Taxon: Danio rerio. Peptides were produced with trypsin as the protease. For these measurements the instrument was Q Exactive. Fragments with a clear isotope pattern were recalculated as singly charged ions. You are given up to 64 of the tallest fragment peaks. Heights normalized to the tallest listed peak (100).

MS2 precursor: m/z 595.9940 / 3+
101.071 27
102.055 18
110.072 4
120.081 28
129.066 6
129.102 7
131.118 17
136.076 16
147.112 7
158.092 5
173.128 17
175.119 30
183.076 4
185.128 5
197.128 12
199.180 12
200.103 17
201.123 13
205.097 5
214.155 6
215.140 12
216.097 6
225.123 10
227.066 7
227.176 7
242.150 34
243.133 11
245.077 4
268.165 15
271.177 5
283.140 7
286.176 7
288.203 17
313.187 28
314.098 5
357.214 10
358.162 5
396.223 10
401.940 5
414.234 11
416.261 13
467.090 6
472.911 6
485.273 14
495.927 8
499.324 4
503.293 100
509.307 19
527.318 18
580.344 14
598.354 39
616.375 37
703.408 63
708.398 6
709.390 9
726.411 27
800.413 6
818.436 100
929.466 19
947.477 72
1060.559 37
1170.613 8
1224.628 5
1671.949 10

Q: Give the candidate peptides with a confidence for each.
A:
1. LQATLAQLEDSLSQLR (prob. 99%)

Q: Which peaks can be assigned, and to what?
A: 101.071 [Imm-Q], 102.055 [Imm-E], 158.092 [y1-NH3], 173.128 [int. SL-CO], 175.119 [y1], 185.128 [int. LA], 197.128 [int. TL-H2O], 200.103 [int. QA], 201.123 [int. SL], 214.155 [a2], 215.140 [int. TL], 216.097 [int. SQ], 225.123 [b2-NH3], 227.066 [int. ED-H2O], 242.150 [b2], 243.133 [int. LE], 245.077 [int. ED], 268.165 [int. ATL-H2O], 271.177 [y2-NH3], 286.176 [int. ATL], 288.203 [y2], 313.187 [b3], 357.214 [int. ATLA], 358.162 [int. LED], 396.223 [b4-H2O], 414.234 [b4], 416.261 [y3], 499.324 [a5], 503.293 [y4], 509.307 [b5-H2O], 527.318 [b5], 580.344 [b6-H2O], 598.354 [b6], 616.375 [y5], 703.408 [y6], 708.398 [b7-H2O], 709.390 [b7-NH3], 726.411 [b7], 818.436 [y7], 929.466 [y8-H2O], 947.477 [y8], 1060.559 [y9]

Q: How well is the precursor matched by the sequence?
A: The error is -1.7 ppm, given a calculated m/z of 595.9950.